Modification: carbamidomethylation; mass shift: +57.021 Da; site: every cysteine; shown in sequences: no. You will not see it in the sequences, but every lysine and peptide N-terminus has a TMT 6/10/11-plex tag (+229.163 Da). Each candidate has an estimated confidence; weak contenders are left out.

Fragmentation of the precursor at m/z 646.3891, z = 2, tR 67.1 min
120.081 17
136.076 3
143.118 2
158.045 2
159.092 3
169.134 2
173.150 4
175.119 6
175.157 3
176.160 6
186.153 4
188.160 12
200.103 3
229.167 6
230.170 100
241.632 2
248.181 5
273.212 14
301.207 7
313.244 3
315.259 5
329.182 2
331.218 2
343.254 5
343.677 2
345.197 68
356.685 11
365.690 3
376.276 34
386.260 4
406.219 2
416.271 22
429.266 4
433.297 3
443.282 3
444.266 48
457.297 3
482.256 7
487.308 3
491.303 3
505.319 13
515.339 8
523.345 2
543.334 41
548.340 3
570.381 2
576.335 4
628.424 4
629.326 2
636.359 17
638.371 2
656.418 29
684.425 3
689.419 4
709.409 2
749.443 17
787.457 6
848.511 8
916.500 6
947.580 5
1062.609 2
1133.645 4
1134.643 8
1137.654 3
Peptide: DVVLMEK (confidence 99%)
Explained intensity: 68%; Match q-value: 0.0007; Source protein: Dimethylglycine dehydrogenase, mitochondrial (Dmgdh, Q9DBT9); Residues: 68-74; Taxon: Mus musculus; Precursor neutral mass: 1290.764 Da; Stretches of unproven order: none
Identified fragments: y1+ 376.276, y2+ 505.319, y3+ 636.359, y4+ 749.443, y5+ 848.511, y6+ 947.580, b1+ 345.197, b2+ 444.266, b3+ 543.334, b4+ 656.418, b5+ 787.457, b6+ 916.500, y2-H2O+ 487.308, a2+ 416.271, a3+ 515.339, a4+ 628.424, whole tag 230.170

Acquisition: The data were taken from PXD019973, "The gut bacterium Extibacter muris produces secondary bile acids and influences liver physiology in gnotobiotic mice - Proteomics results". The material is from Mus musculus. Conditions of this sample: material: liver. Cleaved with trypsin. Instrument for these spectra: Q Exactive HF.